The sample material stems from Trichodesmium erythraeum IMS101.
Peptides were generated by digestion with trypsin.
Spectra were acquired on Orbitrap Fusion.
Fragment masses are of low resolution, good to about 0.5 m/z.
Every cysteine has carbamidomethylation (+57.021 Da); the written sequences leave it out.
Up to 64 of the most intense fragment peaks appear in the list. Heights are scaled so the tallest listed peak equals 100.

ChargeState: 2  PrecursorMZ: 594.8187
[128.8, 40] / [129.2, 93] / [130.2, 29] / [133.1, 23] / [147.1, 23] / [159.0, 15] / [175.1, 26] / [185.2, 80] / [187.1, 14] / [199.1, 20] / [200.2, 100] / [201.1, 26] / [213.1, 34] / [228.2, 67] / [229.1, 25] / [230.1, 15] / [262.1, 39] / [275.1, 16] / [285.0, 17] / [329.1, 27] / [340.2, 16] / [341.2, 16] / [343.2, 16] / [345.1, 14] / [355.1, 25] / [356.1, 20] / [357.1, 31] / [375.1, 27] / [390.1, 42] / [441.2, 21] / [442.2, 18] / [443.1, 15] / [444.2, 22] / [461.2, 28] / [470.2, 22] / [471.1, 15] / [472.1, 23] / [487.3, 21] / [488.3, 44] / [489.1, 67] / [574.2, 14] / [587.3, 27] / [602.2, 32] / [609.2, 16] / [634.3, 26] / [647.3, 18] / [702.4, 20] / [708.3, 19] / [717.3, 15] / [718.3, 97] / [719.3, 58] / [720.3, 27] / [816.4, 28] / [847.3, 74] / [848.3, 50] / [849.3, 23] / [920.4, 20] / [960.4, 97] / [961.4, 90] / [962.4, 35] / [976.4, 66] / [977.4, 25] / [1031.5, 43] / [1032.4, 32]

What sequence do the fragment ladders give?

The neutral mass is 1187.623 Da for the 2+ precursor at m/z 594.8187.

From the C-terminus, the y series, with water plus one proton (19.018) as its origin:
y1 147.1: +128.1 = K/Q
y2 262.1: +115.0 = D
y3 375.1: +113.0 = L/I
y4 488.3: +113.2 = L/I
y5 587.3: +99.0 = V
y6 702.4: +115.1 = D
y7 816.4: +114.0 = N
y8 976.4: +160.0 = C(+57.02)
From the last y ion to the whole peptide (MH+): 212.2 = a gap consistent with D + P, or L/I + V

Start at 1.007 (a proton) and follow the b series from the N-terminus:
b2 213.1: +212.1 = a gap consistent with D + P, or L/I + V
b4 487.3: +274.2 = a gap consistent with C(+57.02) + N, or H + H
b5 602.2: +114.9 = D

These singly charged ions give only part of the sequence: {212.1}CNDVLLD(K/Q). L is written for L/I.

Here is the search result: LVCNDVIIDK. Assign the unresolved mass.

212.1 = LV (calculated 212.152)
Whole peptide: calculated 1187.622 Da, measured 1187.623.

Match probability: 0.99
Assignments: {"y1-H2O": 129.2, "a2": 185.2, "y8": 976.4, "y4": 488.3, "y2": 262.1, "b2": 213.1, "b5": 602.2, "y7": 816.4, "y5": 587.3, "y3": 375.1, "b3-H2O": 355.1, "y8 isotope": 977.4, "y1": 147.1, "b4-NH3": 470.2, "b4": 487.3, "y6": 702.4, "a3": 345.1, "a5": 574.2}